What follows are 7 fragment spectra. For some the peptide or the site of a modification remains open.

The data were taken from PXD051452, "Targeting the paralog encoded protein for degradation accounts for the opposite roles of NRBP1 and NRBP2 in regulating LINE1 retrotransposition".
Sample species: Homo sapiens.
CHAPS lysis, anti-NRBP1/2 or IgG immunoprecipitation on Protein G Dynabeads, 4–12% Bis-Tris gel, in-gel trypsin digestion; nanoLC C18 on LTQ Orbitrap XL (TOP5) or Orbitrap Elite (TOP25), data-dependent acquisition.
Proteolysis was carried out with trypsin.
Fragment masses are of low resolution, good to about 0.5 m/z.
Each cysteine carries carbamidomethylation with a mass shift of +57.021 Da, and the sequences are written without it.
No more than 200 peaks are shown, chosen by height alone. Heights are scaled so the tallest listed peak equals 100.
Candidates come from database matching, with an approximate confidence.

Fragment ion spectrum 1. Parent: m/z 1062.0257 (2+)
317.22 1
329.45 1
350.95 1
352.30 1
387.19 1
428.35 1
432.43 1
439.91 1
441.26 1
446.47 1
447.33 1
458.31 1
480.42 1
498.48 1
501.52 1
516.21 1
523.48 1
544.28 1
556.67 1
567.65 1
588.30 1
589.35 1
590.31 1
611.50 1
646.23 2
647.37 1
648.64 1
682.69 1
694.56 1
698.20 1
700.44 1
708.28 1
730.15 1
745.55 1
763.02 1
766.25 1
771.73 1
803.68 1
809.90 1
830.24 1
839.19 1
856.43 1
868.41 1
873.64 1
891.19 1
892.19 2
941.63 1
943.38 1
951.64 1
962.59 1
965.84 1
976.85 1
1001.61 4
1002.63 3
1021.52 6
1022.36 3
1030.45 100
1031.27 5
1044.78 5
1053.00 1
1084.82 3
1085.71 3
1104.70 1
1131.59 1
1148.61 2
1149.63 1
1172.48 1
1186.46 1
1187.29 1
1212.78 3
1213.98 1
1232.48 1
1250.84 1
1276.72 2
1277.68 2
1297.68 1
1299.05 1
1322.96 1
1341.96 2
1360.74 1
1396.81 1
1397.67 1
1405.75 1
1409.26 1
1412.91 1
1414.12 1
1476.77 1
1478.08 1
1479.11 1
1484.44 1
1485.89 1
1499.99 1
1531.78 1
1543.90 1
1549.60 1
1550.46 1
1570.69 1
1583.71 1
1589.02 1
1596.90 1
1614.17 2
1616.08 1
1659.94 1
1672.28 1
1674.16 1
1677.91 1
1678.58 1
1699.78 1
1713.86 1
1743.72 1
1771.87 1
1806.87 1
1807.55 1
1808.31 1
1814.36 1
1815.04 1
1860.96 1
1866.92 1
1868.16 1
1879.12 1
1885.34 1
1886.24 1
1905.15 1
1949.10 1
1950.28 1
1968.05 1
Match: FLQEEAEKM(+15.99)KQVAEEAAR (90%)
Calculated monoisotopic mass: 2122.0365 Da
Share of listed intensity explained: 3%
Annotation: y9 at 1001.61; y10 at 1148.61; y10 iso1 at 1149.63

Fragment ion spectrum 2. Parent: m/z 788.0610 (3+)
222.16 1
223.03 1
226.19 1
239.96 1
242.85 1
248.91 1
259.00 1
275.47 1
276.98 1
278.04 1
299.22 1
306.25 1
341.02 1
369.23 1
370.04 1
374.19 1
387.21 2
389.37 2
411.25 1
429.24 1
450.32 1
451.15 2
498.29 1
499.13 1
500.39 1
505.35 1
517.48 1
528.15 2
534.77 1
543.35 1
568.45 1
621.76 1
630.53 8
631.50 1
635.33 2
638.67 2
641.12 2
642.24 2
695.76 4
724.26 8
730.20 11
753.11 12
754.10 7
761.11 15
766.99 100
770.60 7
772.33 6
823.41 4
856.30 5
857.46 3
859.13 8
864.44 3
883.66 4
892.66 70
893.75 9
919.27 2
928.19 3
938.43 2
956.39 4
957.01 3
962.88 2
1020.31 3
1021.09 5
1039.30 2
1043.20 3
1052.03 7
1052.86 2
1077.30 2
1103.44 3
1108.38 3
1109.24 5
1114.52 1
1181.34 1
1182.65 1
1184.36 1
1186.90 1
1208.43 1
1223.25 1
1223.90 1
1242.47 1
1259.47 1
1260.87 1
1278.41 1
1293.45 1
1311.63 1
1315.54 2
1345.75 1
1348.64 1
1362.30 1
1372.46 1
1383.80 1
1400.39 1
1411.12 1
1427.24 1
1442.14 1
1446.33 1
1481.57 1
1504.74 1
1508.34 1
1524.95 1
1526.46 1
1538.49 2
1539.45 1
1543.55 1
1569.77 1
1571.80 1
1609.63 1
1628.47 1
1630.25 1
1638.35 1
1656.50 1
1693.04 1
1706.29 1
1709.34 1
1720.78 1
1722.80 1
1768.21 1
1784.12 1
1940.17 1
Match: SSM(+15.99)EKPVAQEPERIEFGGNIK (90%)
Calculated monoisotopic mass: 2361.1635 Da
Share of listed intensity explained: 36%
Annotation: y11^2 at 630.53; y6 at 635.33; y19-18^3 at 724.26; y19^3 at 730.20; y20-18^3 at 753.11; b15^2 at 864.44; y16-18^2 at 883.66; y16^2 at 892.66; y17^2 at 957.01; y18^2 at 1021.09; b19-18^2 at 1043.20; b19^2 at 1052.03; b10 at 1103.44; b20^2 at 1108.38

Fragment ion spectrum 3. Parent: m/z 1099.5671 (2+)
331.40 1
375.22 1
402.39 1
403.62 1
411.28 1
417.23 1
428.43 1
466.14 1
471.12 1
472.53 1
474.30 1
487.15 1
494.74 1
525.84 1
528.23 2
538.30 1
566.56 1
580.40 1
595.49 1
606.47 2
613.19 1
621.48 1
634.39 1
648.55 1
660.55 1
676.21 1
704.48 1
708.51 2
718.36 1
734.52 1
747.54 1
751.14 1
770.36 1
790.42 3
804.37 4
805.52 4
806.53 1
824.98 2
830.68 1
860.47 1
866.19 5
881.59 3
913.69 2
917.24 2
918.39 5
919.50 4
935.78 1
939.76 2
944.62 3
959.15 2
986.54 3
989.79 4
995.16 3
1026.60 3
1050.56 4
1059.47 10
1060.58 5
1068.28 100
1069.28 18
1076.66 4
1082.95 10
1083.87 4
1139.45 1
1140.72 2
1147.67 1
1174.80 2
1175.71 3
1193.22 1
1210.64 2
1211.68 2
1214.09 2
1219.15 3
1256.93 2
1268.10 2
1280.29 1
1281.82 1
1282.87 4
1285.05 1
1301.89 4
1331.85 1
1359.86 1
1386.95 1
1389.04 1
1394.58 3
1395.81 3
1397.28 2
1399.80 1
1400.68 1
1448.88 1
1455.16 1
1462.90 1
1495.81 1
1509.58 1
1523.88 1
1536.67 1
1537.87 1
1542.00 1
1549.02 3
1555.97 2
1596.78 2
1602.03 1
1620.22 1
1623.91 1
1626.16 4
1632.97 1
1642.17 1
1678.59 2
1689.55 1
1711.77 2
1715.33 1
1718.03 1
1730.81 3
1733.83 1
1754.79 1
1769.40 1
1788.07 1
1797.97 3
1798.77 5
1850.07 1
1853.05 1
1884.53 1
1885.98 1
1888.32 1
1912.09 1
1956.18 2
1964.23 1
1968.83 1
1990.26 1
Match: (+42.01)-MRYVASYLLAALGGNSSPSAK (90%)
Calculated monoisotopic mass: 2197.1201 Da
Share of listed intensity explained: 7%
Annotation: y9 at 804.37; b8 at 1026.60; y12 at 1059.47; y12 iso1 at 1060.58; b12 at 1394.58

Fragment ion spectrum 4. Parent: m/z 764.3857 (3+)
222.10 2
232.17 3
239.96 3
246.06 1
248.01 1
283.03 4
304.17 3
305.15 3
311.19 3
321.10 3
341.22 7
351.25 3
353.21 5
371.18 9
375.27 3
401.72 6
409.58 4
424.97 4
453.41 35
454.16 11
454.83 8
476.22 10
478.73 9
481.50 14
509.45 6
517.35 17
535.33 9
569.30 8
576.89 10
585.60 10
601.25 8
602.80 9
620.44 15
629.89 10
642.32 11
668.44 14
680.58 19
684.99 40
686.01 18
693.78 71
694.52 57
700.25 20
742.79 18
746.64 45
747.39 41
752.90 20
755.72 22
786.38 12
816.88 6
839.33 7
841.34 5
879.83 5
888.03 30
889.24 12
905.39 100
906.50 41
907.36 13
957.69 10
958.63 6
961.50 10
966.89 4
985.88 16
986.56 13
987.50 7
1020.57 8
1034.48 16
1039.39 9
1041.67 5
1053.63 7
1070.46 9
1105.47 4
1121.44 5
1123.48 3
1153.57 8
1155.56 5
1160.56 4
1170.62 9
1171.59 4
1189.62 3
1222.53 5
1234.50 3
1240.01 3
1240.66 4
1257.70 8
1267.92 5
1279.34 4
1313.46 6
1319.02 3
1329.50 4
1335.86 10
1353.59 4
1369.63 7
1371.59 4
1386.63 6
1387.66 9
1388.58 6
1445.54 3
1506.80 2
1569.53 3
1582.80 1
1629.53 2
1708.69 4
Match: GKEKEVDGLLTSEPM(+15.99)GSPVSSK (99%)
Calculated monoisotopic mass: 2290.1362 Da
Share of listed intensity explained: 47%
Annotation: y3-17 at 304.17; y3 at 321.10; y9^2 at 453.41; b9^2 at 478.73; y5 at 517.35; b10^2 at 535.33; b11-18^2 at 576.89; y12-18^2 at 602.80; b12-18^2 at 620.44; y13^2 at 668.44; b13-18^2 at 684.99; b13^2 at 693.78; b14^2 at 742.79; b7 at 786.38; b17^2 at 888.03; y9 at 905.39; y9 iso1 at 906.50; b19^2 at 985.88; y10 at 1034.48; y20^2 at 1053.63; y11 at 1121.44; b11-17 at 1153.57; b11 at 1170.62; b11 iso1 at 1171.59; y12 at 1222.53; b12-17 at 1240.66; b12 at 1257.70; y13 at 1335.86; b13-17 at 1369.63; b13 at 1386.63

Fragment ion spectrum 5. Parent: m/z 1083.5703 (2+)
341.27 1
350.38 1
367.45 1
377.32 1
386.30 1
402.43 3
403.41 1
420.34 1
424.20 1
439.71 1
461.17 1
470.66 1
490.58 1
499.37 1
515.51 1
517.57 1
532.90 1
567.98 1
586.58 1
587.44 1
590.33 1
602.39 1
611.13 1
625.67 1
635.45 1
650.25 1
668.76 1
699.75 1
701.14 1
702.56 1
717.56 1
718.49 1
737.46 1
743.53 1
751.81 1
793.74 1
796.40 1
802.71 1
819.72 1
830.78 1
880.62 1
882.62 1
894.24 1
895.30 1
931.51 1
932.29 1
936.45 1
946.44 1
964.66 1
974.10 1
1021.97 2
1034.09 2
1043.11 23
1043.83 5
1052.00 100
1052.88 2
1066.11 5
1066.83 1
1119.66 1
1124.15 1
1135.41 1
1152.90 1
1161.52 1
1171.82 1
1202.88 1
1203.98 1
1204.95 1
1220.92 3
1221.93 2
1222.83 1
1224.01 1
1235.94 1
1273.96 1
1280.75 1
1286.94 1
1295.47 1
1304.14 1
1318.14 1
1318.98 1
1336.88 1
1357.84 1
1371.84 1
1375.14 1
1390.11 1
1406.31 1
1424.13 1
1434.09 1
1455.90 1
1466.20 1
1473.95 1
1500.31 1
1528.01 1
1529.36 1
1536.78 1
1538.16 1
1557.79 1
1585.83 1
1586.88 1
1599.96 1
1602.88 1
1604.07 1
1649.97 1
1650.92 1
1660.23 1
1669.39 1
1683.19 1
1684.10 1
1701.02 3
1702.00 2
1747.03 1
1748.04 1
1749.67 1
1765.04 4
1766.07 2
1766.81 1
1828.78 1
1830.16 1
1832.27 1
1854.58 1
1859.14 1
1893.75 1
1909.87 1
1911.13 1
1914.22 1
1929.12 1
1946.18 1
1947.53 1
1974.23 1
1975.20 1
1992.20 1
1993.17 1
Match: LTM(+15.99)QNLNDRLASYLDKVR (55%)
Annotation: y3 at 402.43; y3 iso1 at 403.41; y10 at 1220.92; y10 iso1 at 1221.93; b15 at 1765.04; b15 iso1 at 1766.07

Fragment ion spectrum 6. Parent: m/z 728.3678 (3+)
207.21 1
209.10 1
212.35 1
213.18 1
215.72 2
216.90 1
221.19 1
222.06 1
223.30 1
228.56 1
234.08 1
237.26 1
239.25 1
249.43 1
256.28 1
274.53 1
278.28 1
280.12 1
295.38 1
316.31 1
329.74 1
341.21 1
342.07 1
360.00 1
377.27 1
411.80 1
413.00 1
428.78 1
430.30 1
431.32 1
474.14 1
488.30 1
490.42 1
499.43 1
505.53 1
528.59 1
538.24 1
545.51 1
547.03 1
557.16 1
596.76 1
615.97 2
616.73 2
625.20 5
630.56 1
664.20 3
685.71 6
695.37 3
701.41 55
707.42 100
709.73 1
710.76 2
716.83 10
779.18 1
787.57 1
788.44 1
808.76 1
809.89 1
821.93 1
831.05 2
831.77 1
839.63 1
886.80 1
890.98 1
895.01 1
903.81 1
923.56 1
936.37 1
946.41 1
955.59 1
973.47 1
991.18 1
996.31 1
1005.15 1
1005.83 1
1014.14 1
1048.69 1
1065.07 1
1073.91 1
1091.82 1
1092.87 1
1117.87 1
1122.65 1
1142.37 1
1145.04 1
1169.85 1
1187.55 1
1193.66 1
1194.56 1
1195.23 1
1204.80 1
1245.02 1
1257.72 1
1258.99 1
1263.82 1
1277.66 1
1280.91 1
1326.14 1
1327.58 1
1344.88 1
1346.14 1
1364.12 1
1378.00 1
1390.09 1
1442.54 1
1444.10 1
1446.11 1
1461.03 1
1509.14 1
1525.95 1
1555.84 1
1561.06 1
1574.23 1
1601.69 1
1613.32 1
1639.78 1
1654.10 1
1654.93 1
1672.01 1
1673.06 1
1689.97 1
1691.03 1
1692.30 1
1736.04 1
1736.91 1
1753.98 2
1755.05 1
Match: ETM(+15.99)QSLNDRLASYLDRVR (60%)
Annotation: y3^2 at 215.72; y10^2 at 625.20; y17^3 at 685.71

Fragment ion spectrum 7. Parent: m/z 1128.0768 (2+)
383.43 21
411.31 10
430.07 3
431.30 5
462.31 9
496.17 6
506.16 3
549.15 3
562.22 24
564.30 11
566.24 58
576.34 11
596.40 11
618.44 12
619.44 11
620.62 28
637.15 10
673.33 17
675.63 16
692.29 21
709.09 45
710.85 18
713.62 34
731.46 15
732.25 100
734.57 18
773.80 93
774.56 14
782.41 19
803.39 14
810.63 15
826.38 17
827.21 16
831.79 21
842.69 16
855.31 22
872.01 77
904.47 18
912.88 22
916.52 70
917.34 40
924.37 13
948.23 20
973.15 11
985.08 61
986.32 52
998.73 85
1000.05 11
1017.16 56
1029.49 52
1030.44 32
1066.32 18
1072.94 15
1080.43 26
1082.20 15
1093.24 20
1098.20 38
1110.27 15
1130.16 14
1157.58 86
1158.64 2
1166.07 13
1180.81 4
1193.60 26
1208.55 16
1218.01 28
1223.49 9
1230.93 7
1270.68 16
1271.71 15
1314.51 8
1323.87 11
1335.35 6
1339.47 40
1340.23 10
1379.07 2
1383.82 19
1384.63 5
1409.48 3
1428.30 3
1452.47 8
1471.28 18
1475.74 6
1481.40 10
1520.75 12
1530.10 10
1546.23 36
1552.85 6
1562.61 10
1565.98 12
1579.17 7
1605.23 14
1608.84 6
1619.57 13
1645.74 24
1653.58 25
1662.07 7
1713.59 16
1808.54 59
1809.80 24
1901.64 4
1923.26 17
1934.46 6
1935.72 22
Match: (+42.01)-TDGDYDYLIKLLALGDSGVGK (99%)
Calculated monoisotopic mass: 2254.1369 Da
Share of listed intensity explained: 50%
Annotation: y5-17 at 430.07; y11-18^2 at 506.16; y6 at 562.22; y14^2 at 692.29; b6 at 709.09; y8 at 732.25; y15^2 at 773.80; y9 at 803.39; b7 at 872.01; y17^2 at 912.88; y10 at 916.52; y10 iso1 at 917.34; b8 at 985.08; y19^2 at 998.73; y11 at 1029.49; y11 iso1 at 1030.44; b9-18 at 1080.43; b9 at 1098.20; y12 at 1157.58; y12 iso1 at 1158.64; b10-18 at 1208.55; y13 at 1270.68; y13 iso1 at 1271.71; b11 at 1339.47; y14 at 1383.82; y14 iso1 at 1384.63; b12 at 1452.47; a14 at 1608.84; b14-17 at 1619.57; y16 at 1662.07; b16 at 1808.54; b18-17 at 1935.72